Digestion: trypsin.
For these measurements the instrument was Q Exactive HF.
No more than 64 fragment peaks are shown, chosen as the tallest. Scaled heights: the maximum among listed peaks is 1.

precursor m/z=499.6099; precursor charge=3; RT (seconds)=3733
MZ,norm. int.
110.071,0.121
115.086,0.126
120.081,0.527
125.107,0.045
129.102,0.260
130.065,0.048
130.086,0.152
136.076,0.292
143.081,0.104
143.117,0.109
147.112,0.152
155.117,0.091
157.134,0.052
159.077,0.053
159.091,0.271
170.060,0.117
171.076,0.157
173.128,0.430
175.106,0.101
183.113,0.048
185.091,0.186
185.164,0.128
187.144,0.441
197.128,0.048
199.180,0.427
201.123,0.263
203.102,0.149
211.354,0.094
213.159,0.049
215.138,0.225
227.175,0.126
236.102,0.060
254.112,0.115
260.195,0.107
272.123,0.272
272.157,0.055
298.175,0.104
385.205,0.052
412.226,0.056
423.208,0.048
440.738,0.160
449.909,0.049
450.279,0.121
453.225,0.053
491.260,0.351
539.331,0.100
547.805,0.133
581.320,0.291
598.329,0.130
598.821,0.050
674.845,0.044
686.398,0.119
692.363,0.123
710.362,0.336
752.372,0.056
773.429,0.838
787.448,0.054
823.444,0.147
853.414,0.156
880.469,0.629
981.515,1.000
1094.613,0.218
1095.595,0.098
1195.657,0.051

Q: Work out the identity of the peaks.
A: 147.11 [y1 +K], 450.28 [y3 +FR], 581.32 [y4 +M], 710.36 [y5 +E], 823.44 [y6 +L], 412.23 [y6++], 880.47 [y7 +G], 440.74 [y7++], 981.52 [y8 +T], 491.26 [y8++], 547.81 [y9++ +I], 1195.66 [y10 +T], 598.33 [y10++], 692.36 [y12++ +ST], 201.12 [b2 +LS], 787.45 [b8], 129.10 [y1-H2O], 130.09 [y1-NH3], 183.11 [b2-H2O], 385.21 [b4-H2O], 173.13 [a2], 159.08 [int TG], 175.11 [int TT-CO], 185.09 [int TT-H2O], 187.14 [int TI-CO], 197.13 [int TI-H2O], 203.10 [int TT], 215.14 [int TI], 272.16 [int ITG], 120.08 [imm. F]

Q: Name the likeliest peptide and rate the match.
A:
1) LSTTITGLEMFRK | confident, 99%

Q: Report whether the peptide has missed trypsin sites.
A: Cleavage was missed after R12, for a total of 1.

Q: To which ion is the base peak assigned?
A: m/z 981.515 is identified as y8, representing the last 8 residues (TGLEMFRK), charge 1+.